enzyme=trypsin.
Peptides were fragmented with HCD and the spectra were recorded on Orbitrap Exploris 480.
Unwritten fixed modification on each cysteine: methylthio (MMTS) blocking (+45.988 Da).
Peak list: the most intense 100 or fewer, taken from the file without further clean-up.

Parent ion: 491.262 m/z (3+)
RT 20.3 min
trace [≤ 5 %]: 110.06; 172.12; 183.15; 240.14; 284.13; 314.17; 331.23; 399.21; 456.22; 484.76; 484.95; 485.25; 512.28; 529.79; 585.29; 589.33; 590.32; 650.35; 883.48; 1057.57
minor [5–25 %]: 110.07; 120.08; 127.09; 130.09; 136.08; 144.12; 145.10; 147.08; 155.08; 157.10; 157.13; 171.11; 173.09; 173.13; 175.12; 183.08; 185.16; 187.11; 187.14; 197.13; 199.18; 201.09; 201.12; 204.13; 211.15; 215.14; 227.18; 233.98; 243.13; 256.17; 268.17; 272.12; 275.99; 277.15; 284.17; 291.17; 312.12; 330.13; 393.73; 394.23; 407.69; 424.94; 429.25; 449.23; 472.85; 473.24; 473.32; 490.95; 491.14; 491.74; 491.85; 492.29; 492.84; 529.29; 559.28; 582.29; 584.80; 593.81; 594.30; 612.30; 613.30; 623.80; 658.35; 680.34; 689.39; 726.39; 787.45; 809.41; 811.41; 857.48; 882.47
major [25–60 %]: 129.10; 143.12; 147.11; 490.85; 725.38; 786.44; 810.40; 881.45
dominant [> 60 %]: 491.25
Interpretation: ATLEAEPATDGLRK (0.85); ATLEAEAPTDGLRK (0.10)
Molecular formula: C62H106N18O23 | Calculated monoisotopic mass: 1470.7678 Da | Neutral mass: 1470.764 Da
Peaks accounted for, assuming the first:
147.11: y1+
473.32: y4+
689.39: y6+
857.48: y8+
429.25: y8++
1057.57: y10+
529.29: y10++
593.81: y11++
650.35: y12++
173.09: b2+
129.10: y1-H2O+
130.09: y1-NH3+
484.76: y9-H2O++
584.80: y11-H2O++
155.08: b2-H2O+
268.17: b3-H2O+
145.10: a2+
485.25: prec-H2O+++
529.79: y10++ isotope